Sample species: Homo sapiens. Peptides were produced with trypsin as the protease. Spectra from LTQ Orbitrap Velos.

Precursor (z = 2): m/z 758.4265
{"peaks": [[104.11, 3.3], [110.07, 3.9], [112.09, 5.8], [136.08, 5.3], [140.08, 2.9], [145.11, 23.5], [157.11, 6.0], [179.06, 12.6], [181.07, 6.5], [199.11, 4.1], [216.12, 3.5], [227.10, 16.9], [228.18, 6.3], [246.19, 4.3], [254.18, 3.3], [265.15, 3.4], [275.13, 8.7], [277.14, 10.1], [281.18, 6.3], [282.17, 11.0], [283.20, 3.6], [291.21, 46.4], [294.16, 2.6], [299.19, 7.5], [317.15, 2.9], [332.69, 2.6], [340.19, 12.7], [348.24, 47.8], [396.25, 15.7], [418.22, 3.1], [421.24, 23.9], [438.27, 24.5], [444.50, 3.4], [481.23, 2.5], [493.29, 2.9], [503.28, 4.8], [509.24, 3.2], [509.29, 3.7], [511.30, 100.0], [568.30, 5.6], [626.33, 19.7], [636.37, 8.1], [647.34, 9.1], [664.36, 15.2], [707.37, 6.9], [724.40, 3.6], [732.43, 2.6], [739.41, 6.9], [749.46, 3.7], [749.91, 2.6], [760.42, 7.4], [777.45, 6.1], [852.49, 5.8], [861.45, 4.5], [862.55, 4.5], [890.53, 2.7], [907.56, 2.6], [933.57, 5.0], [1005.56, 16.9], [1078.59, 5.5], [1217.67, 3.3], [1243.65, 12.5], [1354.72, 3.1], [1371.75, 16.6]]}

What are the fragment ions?
291.21 is y1 +K[iTRAQ4plex], 348.24 is y2 +G, 511.30 is y3 +Y, 626.33 is y4 +D, 739.41 is y5 +I, 852.49 is y6 +L, 1078.59 is y8 +PE, 282.17 is b1 +[iTRAQ4plex]-H, 438.27 is b2 +R, 664.36 is b4 +PE, 777.45 is b5 +L, 890.53 is b6 +I, 1005.56 is b7 +D, 503.28 is b7²⁺, 493.29 is y3-H2O, 1217.67 is y9-NH3, 421.24 is b2-NH3, 647.34 is b4-NH3, 760.42 is b5-NH3, 254.18 is a1, 636.37 is a4, 749.46 is a5, 749.91 is prec-NH3²⁺, 199.11 is internal PE-CO, 227.10 is internal PE, 340.19 is internal PEL, 568.30 is internal PELID, 110.07 is immonium H, 112.09 is immonium R-NH3, 136.08 is immonium Y, 145.11 is cleaved tag

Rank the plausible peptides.
[iTRAQ4plex]-HRPELIDYGK[iTRAQ4plex]
Reliability: 99%